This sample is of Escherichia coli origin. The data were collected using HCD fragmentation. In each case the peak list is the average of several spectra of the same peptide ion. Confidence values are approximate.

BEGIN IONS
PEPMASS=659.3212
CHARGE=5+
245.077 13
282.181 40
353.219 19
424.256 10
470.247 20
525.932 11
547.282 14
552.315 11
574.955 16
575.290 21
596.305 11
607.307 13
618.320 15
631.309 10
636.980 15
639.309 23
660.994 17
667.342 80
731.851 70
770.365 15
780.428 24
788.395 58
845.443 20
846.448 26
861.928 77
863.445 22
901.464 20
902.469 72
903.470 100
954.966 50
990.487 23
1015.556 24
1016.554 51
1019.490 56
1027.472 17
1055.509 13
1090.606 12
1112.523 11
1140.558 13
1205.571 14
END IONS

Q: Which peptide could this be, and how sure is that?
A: APLAAQDITSTDEAWFIGQHLEQYHHASR (confidence 0.99)

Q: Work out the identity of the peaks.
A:
- b_7, 667.342
- y_14^2, 861.928
- y_12^2, 731.851
- y_13^2, 788.395
- y_15^2, 954.966
- b_3, 282.181
- b_8, 780.428
- y_16^2, 990.487
- y_10^2, 639.309
- y_14^3 isotope, 575.290
- y_4, 470.247
- b_4, 353.219
- y_8, 1027.472
- y_14^3, 574.955
- y_6, 770.365
- y_15^3, 636.980
- y_9, 1140.558
- int. DE, 245.077
- y_5, 607.307
- b_6, 552.315
- y_13^3, 525.932
- int. PLAAQD, 596.305
- y_18^2, 1112.523
- b_5, 424.256

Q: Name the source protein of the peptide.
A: Uncharacterized protein YphG (yphG, P76585), residues 450 to 478.